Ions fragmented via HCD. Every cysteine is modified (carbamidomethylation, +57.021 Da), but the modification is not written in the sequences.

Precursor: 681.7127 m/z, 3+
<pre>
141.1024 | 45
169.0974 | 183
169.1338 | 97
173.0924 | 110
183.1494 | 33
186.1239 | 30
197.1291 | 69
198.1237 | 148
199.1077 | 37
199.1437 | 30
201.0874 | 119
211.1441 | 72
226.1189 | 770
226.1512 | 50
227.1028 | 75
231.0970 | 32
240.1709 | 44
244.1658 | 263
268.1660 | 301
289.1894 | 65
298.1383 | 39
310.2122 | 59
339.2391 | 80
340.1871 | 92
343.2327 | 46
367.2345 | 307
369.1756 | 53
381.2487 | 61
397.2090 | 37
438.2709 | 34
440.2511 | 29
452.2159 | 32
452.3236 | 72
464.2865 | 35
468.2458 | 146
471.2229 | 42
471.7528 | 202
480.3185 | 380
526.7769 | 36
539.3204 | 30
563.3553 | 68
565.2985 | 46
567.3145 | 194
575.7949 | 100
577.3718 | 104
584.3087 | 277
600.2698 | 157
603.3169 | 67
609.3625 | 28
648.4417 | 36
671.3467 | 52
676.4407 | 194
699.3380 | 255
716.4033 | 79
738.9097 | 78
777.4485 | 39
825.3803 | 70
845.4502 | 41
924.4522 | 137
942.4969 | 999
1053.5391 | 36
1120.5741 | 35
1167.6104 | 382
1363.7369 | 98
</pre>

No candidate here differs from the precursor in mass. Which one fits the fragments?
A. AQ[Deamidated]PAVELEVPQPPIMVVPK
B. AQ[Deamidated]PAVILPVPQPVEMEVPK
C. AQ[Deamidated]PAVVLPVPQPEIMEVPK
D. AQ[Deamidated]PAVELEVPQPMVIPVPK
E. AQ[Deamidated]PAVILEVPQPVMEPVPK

C
Counting the matched b and y ions gives 6 for A, 7 for B, 17 for C, 6 for D and 6 for E.

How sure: almost certain, 99%
Fragment ions:
mz,ion
942.4969,y8
226.1189,PQ internal
1167.6104,y10
480.3185,PAVVL internal
367.2345,PAVV internal
268.1660,PAV internal
584.3087,y10(2+)
244.1658,y2
699.3380,PEIMEV internal
471.7528,y8(2+)
567.3145,b6
169.0974,PA internal
600.2698,PEIME internal
198.1237,PQ-CO internal
468.2458,b5
201.0874,b2
173.0924,a2
577.3718,PAVVLP internal
575.7949,y10-NH3(2+)
1363.7369,y12
169.1338,PV-CO internal
340.1871,PEI internal
716.4033,y6
738.9097,y13(2+)
227.1028,Q[Deamidated]P internal
211.1441,LP internal
197.1291,PV internal
603.3169,y5
310.2122,VLP internal
369.1756,b4
343.2327,y3
565.2985,PQPEI internal
141.1024,PA-CO internal
845.4502,y7
777.4485,b8
298.1383,b3
199.1077,Q[Deamidated]P-CO internal
397.2090,Q[Deamidated]PAV internal
1053.5391,y9-NH3
526.7769,y9-H2O(2+)
183.1494,LP-CO internal
452.2159,PQPE internal
199.1437,VV internal
539.3204,a6
440.2511,a5